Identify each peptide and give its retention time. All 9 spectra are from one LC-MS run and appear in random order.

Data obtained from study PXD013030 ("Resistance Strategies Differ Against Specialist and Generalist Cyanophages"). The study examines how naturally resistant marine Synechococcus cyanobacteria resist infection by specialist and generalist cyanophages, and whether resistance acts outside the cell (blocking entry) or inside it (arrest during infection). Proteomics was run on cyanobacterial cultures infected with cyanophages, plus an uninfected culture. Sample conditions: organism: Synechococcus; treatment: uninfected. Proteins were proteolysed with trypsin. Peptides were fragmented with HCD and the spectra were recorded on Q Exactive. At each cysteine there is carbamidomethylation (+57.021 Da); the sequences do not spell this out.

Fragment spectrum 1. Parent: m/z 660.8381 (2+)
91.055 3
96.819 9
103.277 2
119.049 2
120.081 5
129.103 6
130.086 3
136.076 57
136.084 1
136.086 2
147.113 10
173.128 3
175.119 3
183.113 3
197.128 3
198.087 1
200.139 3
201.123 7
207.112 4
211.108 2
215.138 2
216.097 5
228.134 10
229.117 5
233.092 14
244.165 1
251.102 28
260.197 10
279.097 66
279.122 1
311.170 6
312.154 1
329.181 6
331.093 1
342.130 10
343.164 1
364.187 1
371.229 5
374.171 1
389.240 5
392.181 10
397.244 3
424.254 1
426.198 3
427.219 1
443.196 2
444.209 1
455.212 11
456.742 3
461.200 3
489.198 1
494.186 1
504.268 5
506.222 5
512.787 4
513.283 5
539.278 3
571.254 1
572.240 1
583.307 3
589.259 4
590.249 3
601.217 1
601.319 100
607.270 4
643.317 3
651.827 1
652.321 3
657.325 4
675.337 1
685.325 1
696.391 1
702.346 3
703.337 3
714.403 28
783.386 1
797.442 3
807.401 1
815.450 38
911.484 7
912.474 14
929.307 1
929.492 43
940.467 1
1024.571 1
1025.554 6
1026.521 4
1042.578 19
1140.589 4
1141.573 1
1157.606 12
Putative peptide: YDLNTLPDELK (99%)
Assigned peaks: y5 601.319 | b2 279.097 | Imm-Y 136.076 | y8 929.492 | y7 815.450 | y6 714.403 | a2 251.102 | y9 1042.578 | y8-NH3 912.474 | y10 1157.606 | internal-LPDE 455.212 | internal-PDE 342.130 | internal-LN 228.134 | b3 392.181 | y1 147.113 | y2 260.197 | y8-H2O 911.484 | internal-DL-CO 201.123 | internal-LNT-H2O 311.170 | internal-LNT 329.181 | y9-NH3 1025.554 | y1-H2O 129.103 | y3-H2O 371.229 | y4 504.268 | y3 389.240 | b4 506.222 | internal-DL 229.117 | internal-NT 216.097 | y9-NH3++ 513.283 | b5-H2O 589.259 | b5 607.270 | y9-H2O++ 512.787 | b6-H2O 702.346 | internal-LN-CO 200.139 | y1-NH3 130.086 | y5-H2O 583.307 | p-NH3++ 652.321 | b5-NH3 590.249 | internal-TL-H2O 197.128 | y7-H2O 797.442 | y8-NH3++ 456.742 | internal-TL 215.138 | y9-H2O 1024.571 | internal-DLNT 444.209 | internal-TLPD 427.219 | p-H2O++ 651.827 | b4-NH3 489.198 | internal-NT-H2O 198.087 | b3-H2O 374.171 | a3 364.187 | y6-H2O 696.391
Eluted at 156.0 min

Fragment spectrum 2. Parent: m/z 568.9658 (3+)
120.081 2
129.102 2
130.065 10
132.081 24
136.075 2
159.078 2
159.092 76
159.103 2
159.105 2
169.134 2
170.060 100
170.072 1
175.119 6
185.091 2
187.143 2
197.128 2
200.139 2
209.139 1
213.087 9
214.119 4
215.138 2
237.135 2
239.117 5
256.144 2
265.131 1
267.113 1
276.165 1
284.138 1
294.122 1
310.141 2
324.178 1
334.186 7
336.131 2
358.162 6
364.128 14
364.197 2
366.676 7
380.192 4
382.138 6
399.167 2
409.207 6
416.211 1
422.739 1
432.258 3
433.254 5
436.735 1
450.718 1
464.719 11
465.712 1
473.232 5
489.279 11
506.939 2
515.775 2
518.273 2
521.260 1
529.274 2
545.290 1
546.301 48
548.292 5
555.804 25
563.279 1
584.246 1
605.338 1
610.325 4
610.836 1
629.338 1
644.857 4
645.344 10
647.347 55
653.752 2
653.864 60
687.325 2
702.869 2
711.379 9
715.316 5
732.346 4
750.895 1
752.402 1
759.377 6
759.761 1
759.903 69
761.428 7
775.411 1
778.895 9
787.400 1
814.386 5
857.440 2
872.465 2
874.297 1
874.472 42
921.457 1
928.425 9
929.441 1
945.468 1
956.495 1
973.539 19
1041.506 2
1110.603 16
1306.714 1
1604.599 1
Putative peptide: WPDPVHVNITGGGVTR (99%)
Assigned peaks: Imm-W 159.092 | y15++ 759.903 | y13++ 653.864 | y7 647.347 | y6 546.301 | y9 874.472 | y11++ 555.804 | y10 973.539 | y11 1110.603 | b8-NH3++ 464.719 | y5 489.279 | y13-NH3++ 645.344 | b8-NH3 928.425 | y14++ 711.379 | internal-PD 213.087 | internal-PVH 334.186 | b6++ 366.676 | internal-PDPV 409.207 | y1 175.119 | b8++ 473.232 | internal-PVHV 433.254 | b6 732.346 | y13-H2O++ 644.857 | internal-VN 214.119 | y4 432.258 | internal-VH 237.135 | internal-IT 215.138 | internal-IT-CO 187.143 | y15+++ 506.939 | internal-PD-CO 185.091 | a2 256.144 | y9-NH3 857.440 | internal-TG 159.078 | internal-PV 197.128 | b9-NH3 1041.506 | y14-NH3++ 702.869 | internal-PDP 310.141 | internal-PV-CO 169.134 | b3 399.167 | y6-NH3 529.274 | y2 276.165 | b9-NH3++ 521.260 | y7++ 324.178 | b2 284.138 | internal-VH-CO 209.139 | y15-H2O++ 750.895 | b7++ 416.211 | y13 1306.714 | y12++ 605.338 | y7-H2O 629.338
Eluted at 151.0 min

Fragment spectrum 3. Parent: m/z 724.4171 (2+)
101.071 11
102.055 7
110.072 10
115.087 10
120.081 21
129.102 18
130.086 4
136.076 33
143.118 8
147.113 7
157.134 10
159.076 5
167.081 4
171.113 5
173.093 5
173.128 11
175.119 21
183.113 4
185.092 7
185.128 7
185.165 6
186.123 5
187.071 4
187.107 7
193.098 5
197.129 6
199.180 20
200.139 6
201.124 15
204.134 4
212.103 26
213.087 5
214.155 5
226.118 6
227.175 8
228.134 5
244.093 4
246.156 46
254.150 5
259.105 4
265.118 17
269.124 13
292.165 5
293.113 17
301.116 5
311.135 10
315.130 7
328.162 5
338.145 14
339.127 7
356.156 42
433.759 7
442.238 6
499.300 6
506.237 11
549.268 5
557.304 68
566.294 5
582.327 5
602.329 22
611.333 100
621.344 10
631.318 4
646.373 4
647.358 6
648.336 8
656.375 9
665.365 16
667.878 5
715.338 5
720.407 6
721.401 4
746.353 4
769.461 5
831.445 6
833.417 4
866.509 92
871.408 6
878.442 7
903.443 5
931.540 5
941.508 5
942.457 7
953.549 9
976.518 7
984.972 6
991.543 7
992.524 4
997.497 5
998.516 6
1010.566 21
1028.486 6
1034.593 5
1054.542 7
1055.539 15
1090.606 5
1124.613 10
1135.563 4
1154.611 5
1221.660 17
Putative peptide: LLPNGSPLVPVDAR (99%)
Assigned peaks: y12++ 611.333 | y8 866.509 | y5 557.304 | y2 246.156 | internal-PNGS 356.156 | internal-PN 212.103 | y12-H2O++ 602.329 | y10 1010.566 | y1 175.119 | a2 199.180 | y12 1221.660 | internal-PNG 269.124 | y11 1124.613 | y9 953.549 | y6 656.375 | b2 227.175 | y8++ 433.759 | internal-SP 185.092 | y4-H2O 442.238 | internal-VP 197.129 | b6 582.327 | internal-DA-CO 159.076 | internal-PNGSPL 566.294 | y7 769.461 | y13++ 667.878 | internal-NGS 259.105 | internal-SP-H2O 167.081 | internal-DA 187.071
Eluted at 143.7 min

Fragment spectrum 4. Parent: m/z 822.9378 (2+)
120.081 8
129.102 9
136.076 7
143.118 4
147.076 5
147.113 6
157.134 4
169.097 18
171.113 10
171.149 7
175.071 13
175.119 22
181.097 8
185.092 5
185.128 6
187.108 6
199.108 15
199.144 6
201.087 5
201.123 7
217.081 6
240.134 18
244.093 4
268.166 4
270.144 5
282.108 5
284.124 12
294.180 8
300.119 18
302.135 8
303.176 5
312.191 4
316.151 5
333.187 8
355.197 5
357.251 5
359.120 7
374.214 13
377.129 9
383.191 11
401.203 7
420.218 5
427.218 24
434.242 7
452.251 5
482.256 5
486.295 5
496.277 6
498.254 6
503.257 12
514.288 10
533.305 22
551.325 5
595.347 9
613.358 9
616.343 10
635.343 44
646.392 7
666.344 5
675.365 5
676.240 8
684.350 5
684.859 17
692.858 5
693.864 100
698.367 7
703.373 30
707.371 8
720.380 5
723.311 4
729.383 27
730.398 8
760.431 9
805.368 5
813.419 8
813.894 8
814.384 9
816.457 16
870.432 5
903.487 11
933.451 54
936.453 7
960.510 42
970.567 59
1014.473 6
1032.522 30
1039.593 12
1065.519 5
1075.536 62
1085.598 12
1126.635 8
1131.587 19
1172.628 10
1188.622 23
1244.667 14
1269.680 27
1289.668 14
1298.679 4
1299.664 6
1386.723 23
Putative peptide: AETVLVVPLTSDTDGK (99%)
Assigned peaks: y9 933.451 | y10 1032.522 | y11 1131.587 | y12 1244.667 | b3-H2O 284.124 | b4-H2O 383.191 | b5 514.288 | b6-H2O 595.347 | b6 613.358 | y1-H2O 129.102 | b3 302.135 | b4 401.203 | y2-NH3 187.108 | y1 147.113 | b5-H2O 496.277 | a5 486.295 | b2 201.087 | y7 723.311
Probable co-eluting peptide: VSAPTLDGSLSLEAQR/2 at m/z 822.43, with y1 175.119 | y2 303.176 | b4 355.197 | y3 374.214 | y4 503.257 | y5 616.343 | y6 703.373 | y7 816.457 | y8 903.487 | y9 960.510 | y10 1075.536 | y11 1188.622 | y12 1289.668 | y13 1386.723
Eluted at 147.6 min

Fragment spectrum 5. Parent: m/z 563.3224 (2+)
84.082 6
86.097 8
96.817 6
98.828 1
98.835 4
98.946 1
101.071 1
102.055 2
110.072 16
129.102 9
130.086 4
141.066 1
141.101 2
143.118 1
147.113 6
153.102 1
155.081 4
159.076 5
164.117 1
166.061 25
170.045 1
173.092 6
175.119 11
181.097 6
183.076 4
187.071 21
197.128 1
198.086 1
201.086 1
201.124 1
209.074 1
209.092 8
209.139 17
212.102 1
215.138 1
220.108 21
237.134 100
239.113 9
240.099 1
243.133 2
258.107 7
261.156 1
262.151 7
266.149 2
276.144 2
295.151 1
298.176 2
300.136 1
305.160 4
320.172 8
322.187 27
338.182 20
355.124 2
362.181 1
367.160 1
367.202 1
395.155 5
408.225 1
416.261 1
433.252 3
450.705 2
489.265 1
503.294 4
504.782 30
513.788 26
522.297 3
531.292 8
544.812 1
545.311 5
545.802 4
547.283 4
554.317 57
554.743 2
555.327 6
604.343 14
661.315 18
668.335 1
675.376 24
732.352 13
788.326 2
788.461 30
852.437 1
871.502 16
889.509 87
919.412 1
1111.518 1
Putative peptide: VHTLATSAGIR (99%)
Assigned peaks: b2 237.134 | y9 889.509 | p-H2O++ 554.317 | y10-H2O++ 504.782 | y8 788.461 | y10++ 513.788 | y7 675.376 | b3 338.182 | a2 209.139 | y9-H2O 871.502 | Imm-H 110.072 | y6 604.343 | y1 175.119 | internal-HT 239.113 | b3-H2O 320.172 | Imm-L/I 86.097 | internal-AT 173.092 | internal-SA 159.076 | y5 503.294 | internal-AT-H2O 155.081 | b4-H2O 433.252 | internal-SA-H2O 141.066 | y4 416.261 | internal-TL 215.138 | internal-TL-H2O 197.128
Eluted at 62.0 min

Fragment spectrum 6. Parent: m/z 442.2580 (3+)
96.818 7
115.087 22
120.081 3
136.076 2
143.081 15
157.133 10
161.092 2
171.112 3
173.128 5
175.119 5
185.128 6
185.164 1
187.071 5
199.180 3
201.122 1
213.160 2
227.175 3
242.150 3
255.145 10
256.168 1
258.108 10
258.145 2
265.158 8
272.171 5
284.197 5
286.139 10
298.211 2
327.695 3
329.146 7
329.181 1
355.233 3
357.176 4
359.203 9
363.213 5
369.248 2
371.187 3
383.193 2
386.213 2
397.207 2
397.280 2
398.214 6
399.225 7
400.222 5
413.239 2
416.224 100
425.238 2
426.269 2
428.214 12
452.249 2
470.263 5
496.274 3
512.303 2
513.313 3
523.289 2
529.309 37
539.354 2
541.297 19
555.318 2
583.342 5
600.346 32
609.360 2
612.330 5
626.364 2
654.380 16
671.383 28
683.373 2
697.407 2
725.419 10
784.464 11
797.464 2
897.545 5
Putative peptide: AADAVLLAAIGSPR (99%)
Assigned peaks: y4 416.224 | y5 529.309 | y6 600.346 | y7 671.383 | a2 115.087 | b6 541.297 | b7 654.380 | b2 143.081 | b5 428.214 | y8 784.464 | y2-NH3 255.145 | internal-DAV 286.139 | internal-LA-CO 157.133 | b8 725.419 | b3 258.108 | y3 359.203 | y5++ 265.158 | internal-DAVL 399.225 | b4 329.146 | y4-H2O 398.214 | internal-LA 185.128 | y2 272.171 | internal-AVL 284.197 | y1 175.119 | a5 400.222 | internal-AD 187.071 | y9 897.545 | internal-ADAV 357.176 | internal-AV 171.112 | internal-AIG 242.150 | internal-LL-CO 199.180 | internal-LL 227.175 | internal-IGS 258.145 | internal-AVLL 397.280 | internal-VL 213.160 | b6-H2O 523.289 | internal-LLAA 369.248 | internal-LLA 298.211 | internal-VL-CO 185.164 | internal-AIGS 329.181
Eluted at 180.1 min

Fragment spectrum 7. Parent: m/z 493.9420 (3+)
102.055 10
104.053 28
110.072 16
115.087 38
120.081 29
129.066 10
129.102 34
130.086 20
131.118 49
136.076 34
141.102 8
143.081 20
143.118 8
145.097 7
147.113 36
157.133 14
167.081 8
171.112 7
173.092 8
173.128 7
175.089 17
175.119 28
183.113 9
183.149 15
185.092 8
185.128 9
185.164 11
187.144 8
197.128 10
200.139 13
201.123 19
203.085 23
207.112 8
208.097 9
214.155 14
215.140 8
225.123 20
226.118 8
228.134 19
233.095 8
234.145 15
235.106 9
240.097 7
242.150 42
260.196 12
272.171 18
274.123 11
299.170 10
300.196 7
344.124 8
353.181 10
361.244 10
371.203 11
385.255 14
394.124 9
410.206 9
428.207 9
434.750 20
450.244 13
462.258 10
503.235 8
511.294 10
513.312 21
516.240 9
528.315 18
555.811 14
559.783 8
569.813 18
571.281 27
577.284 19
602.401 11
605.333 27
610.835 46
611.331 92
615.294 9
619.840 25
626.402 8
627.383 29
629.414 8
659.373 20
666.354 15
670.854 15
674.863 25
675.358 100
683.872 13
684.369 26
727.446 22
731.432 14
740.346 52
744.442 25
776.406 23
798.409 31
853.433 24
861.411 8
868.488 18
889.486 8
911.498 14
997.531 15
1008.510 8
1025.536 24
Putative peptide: LQQLEHELQTLK (99%)
Assigned peaks: y11-NH3++ 675.358 | y10-NH3++ 611.331 | y10-H2O++ 610.835 | b2 242.150 | y1 147.113 | y1-H2O 129.102 | y11-H2O++ 674.863 | y10++ 619.840 | y7++ 434.750 | b2-NH3 225.123 | y1-NH3 130.086 | y7 868.488 | Imm-H 110.072 | y8 997.531 | a2 214.155 | y9++ 555.811 | y6 731.432 | y11++ 683.872 | y2 260.196 | b3-NH3 353.181 | Imm-E 102.055 | y3 361.244 | b7-NH3 861.411
Probable co-eluting peptide: AAMALNLNIAEHSK/3 at m/z 494.93, with b2 143.081 | y2 234.145 | b3 274.123 | y3 371.203 | y5 571.281 | y6 684.369 | y7 798.409 | y8 911.498 | y9 1025.536
Eluted at 132.3 min

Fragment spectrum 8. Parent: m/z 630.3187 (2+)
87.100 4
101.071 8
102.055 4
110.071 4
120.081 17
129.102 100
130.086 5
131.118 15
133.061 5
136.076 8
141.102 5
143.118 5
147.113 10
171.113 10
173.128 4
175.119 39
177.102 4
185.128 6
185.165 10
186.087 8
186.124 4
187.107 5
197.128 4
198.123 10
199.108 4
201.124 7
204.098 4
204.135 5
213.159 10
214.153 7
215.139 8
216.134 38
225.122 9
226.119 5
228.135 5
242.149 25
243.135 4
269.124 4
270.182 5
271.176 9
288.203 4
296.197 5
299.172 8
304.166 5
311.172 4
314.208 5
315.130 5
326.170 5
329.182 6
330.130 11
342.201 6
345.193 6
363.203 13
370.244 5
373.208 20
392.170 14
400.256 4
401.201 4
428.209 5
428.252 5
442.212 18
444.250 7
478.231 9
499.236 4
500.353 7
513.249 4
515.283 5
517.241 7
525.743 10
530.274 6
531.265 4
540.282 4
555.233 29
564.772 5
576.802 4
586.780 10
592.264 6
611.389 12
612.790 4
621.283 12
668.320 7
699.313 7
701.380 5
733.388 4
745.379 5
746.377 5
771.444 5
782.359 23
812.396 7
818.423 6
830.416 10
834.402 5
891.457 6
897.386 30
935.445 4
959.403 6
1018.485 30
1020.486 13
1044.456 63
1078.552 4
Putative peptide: LQGMESVAAPEK (99%)
Assigned peaks: y1-H2O 129.102 | y10 1018.485 | b2 242.149 | y3 373.208 | y1 147.113 | y8 830.416 | b2-NH3 225.122 | a3 271.176 | b3 299.172 | Imm-Q 101.071 | a2 214.153 | y4 444.250 | y7 701.380 | y1-NH3 130.086 | y5 515.283 | y11-H2O++ 564.772 | Imm-E 102.055
Eluted at 86.2 min

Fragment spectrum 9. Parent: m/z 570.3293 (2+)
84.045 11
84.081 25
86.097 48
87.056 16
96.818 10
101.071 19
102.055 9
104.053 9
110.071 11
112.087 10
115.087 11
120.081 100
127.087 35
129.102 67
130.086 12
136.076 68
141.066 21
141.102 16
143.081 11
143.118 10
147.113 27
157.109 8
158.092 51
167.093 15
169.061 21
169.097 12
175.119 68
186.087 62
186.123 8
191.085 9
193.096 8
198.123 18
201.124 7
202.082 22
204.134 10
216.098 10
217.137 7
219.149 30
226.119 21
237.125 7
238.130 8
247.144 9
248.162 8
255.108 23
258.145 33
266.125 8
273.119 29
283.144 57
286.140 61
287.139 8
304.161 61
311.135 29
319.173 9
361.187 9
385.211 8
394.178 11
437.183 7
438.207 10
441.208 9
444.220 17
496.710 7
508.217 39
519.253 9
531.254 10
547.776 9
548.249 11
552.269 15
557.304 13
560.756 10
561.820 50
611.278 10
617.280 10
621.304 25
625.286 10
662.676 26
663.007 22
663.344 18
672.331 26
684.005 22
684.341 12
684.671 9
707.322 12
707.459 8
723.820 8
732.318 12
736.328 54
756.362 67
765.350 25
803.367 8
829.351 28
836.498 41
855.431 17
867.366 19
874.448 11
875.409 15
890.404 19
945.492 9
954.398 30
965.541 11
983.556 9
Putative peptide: RLQPLVEER (95%)
Assigned peaks: y1 175.119 | y2 304.161 | y1-NH3 158.092 | p-NH3++ 561.820 | Imm-L/I 86.097 | b7 836.498 | Imm-Q 101.071 | b8 965.541 | Imm-E-H2O 84.045 | Imm-R-NH3 112.087 | Imm-E 102.055 | y8 983.556 | b6 707.459 | y1-H2O 157.109
Probable co-eluting peptide: ANSMDIAM(ox)DR/2 at m/z 570.24, with b2 186.087 | b3 273.119 | y3 437.183 | y4 508.217 | y5 621.304 | y6 736.328 | y7 867.366 | y8 954.398
Eluted at 68.4 min